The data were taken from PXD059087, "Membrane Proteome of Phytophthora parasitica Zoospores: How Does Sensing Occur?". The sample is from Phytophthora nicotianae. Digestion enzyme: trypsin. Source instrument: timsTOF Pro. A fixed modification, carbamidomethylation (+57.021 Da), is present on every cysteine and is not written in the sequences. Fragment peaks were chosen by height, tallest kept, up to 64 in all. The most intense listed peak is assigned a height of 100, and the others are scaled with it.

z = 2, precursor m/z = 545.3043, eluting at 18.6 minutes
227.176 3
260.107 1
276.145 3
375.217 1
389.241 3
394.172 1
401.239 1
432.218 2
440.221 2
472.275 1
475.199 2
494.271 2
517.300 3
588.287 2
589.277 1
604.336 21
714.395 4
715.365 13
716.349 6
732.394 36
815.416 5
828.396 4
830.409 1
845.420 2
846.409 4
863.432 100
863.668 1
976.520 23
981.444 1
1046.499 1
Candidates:
* LLMQSQLEK [very high, 99%]
Modified residues: none; Elemental formula: C47H84N12O15S; Monoisotopic mass: 1088.5900 Da; Precursor mass error: +3.7 ppm; Explained intensity: 85%; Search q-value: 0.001; Stretches of unproven order: L7-K9
Explained peaks:
| m/z | ion |
|---|---|
| 227.176 | b2 |
| 260.107 | int MQ |
| 389.241 | y3 |
| 432.218 | y7++ |
| 475.199 | int MQSQ |
| 517.300 | y4 |
| 604.336 | y5 |
| 715.365 | y6-NH3 |
| 732.394 | y6 |
| 845.420 | y7-H2O |
| 846.409 | y7-NH3 |
| 863.432 | y7 |
| 976.520 | y8 |